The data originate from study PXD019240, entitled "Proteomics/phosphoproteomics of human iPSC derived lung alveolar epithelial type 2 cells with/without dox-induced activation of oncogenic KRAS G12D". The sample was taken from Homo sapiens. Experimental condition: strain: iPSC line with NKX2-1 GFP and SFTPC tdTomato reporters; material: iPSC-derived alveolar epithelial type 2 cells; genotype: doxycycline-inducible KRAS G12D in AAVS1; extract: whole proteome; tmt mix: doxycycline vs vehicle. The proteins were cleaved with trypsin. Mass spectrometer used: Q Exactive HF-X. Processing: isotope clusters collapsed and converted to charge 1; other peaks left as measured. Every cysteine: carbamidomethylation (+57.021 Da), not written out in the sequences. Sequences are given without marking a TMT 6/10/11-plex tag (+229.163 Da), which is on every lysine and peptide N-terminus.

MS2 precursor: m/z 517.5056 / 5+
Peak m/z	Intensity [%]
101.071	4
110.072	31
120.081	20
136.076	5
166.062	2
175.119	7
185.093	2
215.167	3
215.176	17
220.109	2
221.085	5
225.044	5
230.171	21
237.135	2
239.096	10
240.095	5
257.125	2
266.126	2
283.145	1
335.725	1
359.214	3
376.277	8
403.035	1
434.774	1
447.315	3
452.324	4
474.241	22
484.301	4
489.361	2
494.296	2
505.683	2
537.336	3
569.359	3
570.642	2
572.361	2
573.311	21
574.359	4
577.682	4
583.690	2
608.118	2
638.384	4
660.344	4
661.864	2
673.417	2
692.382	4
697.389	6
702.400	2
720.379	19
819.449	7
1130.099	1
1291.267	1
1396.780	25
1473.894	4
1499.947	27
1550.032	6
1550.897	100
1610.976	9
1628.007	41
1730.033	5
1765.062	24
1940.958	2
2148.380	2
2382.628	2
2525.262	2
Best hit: EDVFVHQTAIKKNNPR [0.99]
Formula: C107[13C]12H194N29[15N]3O31 | Calculated mass: 2582.4901 Da | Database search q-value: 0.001 | Precursor neutral mass: 2582.492 Da | Stretches of unproven order: T8-P15
What each peak is: 1628.007 -> y10+, 110.072 -> H immonium, 1499.947 -> y9+, 1765.062 -> y11+, 474.241 -> b2+, 573.311 -> b3+, 230.171 -> tag ion, 120.081 -> F immonium, 720.379 -> b4+, 1610.976 -> y10-NH3+, 819.449 -> b5+, 175.119 -> y1+, 692.382 -> a4+, 101.071 -> Q immonium, 359.214 -> b1+, 266.126 -> internal-HQ, 237.135 -> internal-VH